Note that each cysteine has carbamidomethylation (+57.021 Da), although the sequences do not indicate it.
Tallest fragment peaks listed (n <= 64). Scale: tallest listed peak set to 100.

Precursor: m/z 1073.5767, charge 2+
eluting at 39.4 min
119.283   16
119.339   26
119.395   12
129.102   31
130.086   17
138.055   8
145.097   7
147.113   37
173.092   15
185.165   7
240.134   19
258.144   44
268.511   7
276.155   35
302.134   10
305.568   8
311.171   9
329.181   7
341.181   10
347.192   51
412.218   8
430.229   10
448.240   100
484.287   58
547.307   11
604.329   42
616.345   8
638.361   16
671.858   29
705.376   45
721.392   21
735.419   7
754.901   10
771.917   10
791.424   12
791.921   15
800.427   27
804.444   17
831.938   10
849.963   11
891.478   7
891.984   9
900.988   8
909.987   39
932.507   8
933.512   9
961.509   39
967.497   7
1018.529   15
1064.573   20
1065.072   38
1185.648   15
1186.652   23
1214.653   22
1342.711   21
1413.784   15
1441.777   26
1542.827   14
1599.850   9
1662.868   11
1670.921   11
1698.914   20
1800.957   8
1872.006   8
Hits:
* VLDRPGPPEGPVQVTGVTAEK: very high, 99%
Modified residues: none | Chemical formula: C94H156N26O31 | Mass error: -1.9 ppm | Backbone bonds with an ion: 16 of 20 | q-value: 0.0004 | From protein: Titin (Ttn, A2ASS6) | Observed mass: 2145.139 Da | Order taken from the database: V1-L2, P5-G6, P8-E9, P11-V12
Fragment ions: 129.102 -> y1-H2O, 130.086 -> y1-NH3, 145.097 -> internal TA-CO, 147.113 -> y1, 173.092 -> internal TA, 185.165 -> a2, 258.144 -> y2-H2O, 276.155 -> y2, 302.134 -> internal TAE, 329.181 -> y3-H2O, 347.192 -> y3, 430.229 -> y4-H2O, 448.240 -> y4, 484.287 -> b4, 547.307 -> y5, 604.329 -> y6, 638.361 -> b6, 671.858 -> b13 2+, 705.376 -> y7, 721.392 -> b14 2+, 735.419 -> b7, 754.901 -> y15 2+, 771.917 -> b15 2+, 791.424 -> b16-H2O 2+, 791.921 -> b16-NH3 2+, 800.427 -> b16 2+, 804.444 -> y8, 831.938 -> y17 2+, 849.963 -> b17 2+, 891.478 -> b18-H2O 2+, 891.984 -> b18-H2O 2+ 13C, 900.988 -> y18-H2O 2+, 909.987 -> y18 2+, 932.507 -> y9, 933.512 -> a9, 961.509 -> b9, 967.497 -> y19 2+, 1018.529 -> b10, 1064.573 -> p-H2O 2+, 1065.072 -> p-NH3 2+, 1185.648 -> y12, 1186.652 -> a12, 1214.653 -> b12, 1342.711 -> b13, 1413.784 -> a14, 1441.777 -> b14, 1542.827 -> b15, 1599.850 -> b16, 1662.868 -> y17, 1670.921 -> a17, 1698.914 -> b17, 1800.957 -> y18-H2O

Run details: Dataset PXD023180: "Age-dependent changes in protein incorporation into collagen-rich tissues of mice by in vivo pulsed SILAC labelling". In terms of species, the sample is from Mus musculus. The sample: treatment: pulsed SILAC heavy lysine diet. The protease used was trypsin. Peptides were fragmented with HCD.